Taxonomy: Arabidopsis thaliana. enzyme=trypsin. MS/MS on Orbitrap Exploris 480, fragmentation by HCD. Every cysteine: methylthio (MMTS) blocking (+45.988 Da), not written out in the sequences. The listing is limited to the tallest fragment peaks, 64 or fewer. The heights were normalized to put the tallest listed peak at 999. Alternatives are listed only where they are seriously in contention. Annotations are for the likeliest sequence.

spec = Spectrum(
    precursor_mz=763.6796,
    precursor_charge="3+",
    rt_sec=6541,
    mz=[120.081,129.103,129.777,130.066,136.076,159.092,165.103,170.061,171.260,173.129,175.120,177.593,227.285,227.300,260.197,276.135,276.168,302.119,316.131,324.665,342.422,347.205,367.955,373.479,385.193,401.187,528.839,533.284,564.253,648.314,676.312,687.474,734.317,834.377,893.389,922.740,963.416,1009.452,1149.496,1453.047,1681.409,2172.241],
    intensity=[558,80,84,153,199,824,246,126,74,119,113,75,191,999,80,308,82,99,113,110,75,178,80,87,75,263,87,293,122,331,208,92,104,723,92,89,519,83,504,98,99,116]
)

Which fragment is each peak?
- immonium W, 159.092
- y7, 834.377
- immonium F, 120.081
- y8, 963.416
- y9, 1149.496
- y5, 648.314
- b2, 276.135
- y4, 533.284
- internal PM[Oxidation]GV, 401.187
- y3-H2O++, 165.103
- b6, 676.312
- immonium Y, 136.076
- y3, 347.205
- internal PM[Oxidation]GVY, 564.253
- internal WE, 316.131
- y1, 175.120
- internal PM[Oxidation]G, 302.119
- b9-H2O, 1009.452
- y2, 276.168

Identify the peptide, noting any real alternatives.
{"FQPM[Oxidation]GVYSTLWEADDWATR": "99%"}

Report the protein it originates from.
Probable xyloglucan endotransglucosylase/hydrolase protein 7 (XTH7, Q8LER3), residues 188 to 206; the same sequence is also encoded elsewhere (other genes: 2).